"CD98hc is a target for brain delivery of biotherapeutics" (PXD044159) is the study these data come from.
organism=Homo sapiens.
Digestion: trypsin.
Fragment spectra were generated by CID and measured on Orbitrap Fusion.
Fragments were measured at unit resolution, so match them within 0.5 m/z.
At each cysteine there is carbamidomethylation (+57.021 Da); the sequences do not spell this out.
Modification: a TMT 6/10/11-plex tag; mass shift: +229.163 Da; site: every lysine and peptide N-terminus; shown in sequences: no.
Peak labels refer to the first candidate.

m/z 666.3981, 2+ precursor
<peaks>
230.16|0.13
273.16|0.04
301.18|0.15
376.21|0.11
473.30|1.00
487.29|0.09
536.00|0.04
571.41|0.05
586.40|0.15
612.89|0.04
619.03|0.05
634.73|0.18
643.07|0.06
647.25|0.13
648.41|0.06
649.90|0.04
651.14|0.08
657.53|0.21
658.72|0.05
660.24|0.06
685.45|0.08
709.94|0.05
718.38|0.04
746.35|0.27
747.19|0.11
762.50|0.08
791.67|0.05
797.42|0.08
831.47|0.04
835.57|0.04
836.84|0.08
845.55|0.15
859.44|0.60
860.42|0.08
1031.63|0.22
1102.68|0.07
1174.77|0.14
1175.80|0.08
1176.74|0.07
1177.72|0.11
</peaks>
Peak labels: [(376.21, "y1"), (473.30, "y2"), (586.40, "y3"), (685.45, "y4"), (845.55, "y5"), (1031.63, "y6"), (301.18, "b1"), (487.29, "b2"), (647.25, "b3"), (746.35, "b4"), (859.44, "b5"), (273.16, "a1"), (718.38, "a4"), (831.47, "a5"), (657.53, "precursor-H2O^2+"), (648.41, "b3 M+1"), (747.19, "b4 M+1"), (860.42, "b5 M+1")]
Likeliest peptide: AWCVIPK [99%]
Modifications: only the fixed ones; Molecular formula: C57[13C]8H104N12[15N]2O13S; Error: -1.5 ppm; Share of listed intensity explained: 68%; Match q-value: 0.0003; Measured neutral mass: 1330.782 Da; Order not shown by the fragments: none